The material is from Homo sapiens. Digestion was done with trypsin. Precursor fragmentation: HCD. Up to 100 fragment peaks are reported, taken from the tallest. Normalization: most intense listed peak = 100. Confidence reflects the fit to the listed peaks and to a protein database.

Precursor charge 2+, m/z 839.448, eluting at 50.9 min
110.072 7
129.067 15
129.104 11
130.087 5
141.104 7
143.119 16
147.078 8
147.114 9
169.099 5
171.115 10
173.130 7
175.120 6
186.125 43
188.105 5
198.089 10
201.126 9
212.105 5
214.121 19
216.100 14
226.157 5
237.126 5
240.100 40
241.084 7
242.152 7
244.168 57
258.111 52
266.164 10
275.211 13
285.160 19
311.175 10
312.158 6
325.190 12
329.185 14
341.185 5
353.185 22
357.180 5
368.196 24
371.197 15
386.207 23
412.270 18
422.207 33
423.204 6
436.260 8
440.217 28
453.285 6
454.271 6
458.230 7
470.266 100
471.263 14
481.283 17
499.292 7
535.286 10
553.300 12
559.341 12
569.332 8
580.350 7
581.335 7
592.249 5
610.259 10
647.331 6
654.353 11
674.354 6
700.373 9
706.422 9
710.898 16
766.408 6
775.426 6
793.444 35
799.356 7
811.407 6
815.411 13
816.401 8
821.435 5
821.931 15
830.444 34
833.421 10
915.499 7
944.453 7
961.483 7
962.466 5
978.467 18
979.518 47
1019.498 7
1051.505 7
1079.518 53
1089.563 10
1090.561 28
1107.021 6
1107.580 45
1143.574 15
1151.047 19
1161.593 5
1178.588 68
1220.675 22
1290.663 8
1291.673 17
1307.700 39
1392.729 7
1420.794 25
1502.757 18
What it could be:
#1 EQLSIQWSFFHKK (very high)
Mods: none
Formula: C80H116N20O20
Theoretical neutral mass: 1676.8675 Da
Intensity explained: 38%
Backbone bonds with an ion: 10 of 12
Protein: V-set and immunoglobulin domain-containing protein 1 (VSIG1, Q86XK7)
Residues: 53-65
Taxon: Homo sapiens
Measured neutral mass: 1676.881 Da
Order taken from the database: E1-Q2, S8-F9
Assigned peaks: 110.07 -> immonium H, 129.10 -> y1-H2O, 130.09 -> y1-NH3, 147.11 -> y1, 240.10 -> b2-H2O, 241.08 -> b2-NH3, 258.11 -> b2, 275.21 -> y2, 311.18 -> QLS-H2O internal, 329.19 -> QLS internal, 353.19 -> b3-H2O, 371.20 -> b3, 412.27 -> y3, 440.22 -> b4-H2O, 458.23 -> b4, 553.30 -> b5-H2O, 559.34 -> y4, 654.35 -> y10++, 710.90 -> y11++, 766.41 -> y12-NH3++, 775.43 -> y6-H2O, 793.44 -> y6, 830.44 -> parent-H2O++, 979.52 -> y7, 1090.56 -> y8-NH3, 1107.58 -> y8, 1220.68 -> y9, 1307.70 -> y10, 1420.79 -> y11